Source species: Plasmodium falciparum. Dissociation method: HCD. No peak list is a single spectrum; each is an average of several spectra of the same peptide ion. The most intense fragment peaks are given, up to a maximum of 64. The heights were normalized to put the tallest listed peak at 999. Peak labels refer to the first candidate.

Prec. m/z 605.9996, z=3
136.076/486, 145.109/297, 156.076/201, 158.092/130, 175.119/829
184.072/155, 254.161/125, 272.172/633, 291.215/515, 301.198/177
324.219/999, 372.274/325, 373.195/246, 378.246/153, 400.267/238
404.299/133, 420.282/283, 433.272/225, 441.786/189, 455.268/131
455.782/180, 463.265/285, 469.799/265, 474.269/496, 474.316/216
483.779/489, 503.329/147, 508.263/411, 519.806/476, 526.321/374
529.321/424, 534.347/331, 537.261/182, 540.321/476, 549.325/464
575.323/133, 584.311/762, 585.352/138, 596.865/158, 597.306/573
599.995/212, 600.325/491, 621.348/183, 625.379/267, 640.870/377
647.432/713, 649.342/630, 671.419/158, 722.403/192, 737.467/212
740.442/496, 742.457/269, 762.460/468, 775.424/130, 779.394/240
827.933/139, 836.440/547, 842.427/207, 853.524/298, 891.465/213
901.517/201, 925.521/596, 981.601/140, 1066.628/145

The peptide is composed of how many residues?
The peptide is 12 residues long.

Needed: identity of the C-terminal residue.
Arginine, symbol R.

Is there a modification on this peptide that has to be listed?
Yes, the peptide carries an iTRAQ 4-plex tag on the N-terminus and an iTRAQ 4-plex tag on K11.

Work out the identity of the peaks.
136.076: imm Y
145.109: tag ion
158.092: y1-NH3
175.119: y1
324.219: y4^2
373.195: b2
463.265: y6^2
508.263: a3
519.806: y7^2
534.347: y3
575.323: y8-H2O^2
599.995: parent-H2O^3
600.325: parent-NH3^3
621.348: a4
640.870: y9^2
647.432: y4
649.342: b4
722.403: y10^2
762.460: y5
891.465: b6
925.521: y6

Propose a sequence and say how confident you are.
1. [iTRAQ4plex]-NNYLEIYDLSK[iTRAQ4plex]R (confidence 99%)